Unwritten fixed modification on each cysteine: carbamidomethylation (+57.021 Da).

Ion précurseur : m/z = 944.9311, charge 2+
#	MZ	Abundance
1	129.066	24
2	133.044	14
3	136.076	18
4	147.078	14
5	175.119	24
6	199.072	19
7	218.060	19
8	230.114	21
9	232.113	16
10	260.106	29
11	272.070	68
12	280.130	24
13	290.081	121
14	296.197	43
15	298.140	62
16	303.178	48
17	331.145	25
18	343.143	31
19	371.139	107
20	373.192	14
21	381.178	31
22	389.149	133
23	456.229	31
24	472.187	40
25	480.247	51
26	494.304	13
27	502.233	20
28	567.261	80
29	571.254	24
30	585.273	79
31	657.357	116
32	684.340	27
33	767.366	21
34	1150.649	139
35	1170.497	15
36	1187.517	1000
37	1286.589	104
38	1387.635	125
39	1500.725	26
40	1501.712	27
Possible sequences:
- ECVLTVPCYYTAEQR (high)
Molecular formula: C81H125N21O27S2 | Calculated monoisotopic mass: 1887.8495 Da | Error: -1.0 ppm | Matched intensity: 71% | Source protein: Heat shock protein, putative (Tb10.389.0880, Q388X2) | Measured neutral mass: 1887.848 Da | Residues whose order the peaks leave open: E1-C2, P7-Y9, Y10-E13
Marked peaks:
175.119,y1 +R
303.178,y2 +Q
767.366,y6
1187.517,y9 +PCY
1286.589,y10 +V
1387.635,y11 +T
1500.725,y12 +L
290.081,b2 +EC
389.149,b3 +V
502.233,b4 +L
1170.497,y9-NH3
272.070,b2-H2O
371.139,b3-H2O
585.273,b5-H2O
684.340,b6-H2O
232.113,internal CV-CO
260.106,internal CV
373.192,internal CVL
133.044,imm(C(cam))
136.076,imm(Y)

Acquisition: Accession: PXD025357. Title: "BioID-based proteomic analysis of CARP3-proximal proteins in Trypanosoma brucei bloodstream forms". Organism of origin: Trypanosoma brucei. Proteolytic enzyme: trypsin. Data acquired on Q Exactive. The peak lists were processed by MaxQuant, which moves fragments of known charge to their 1+ m/z.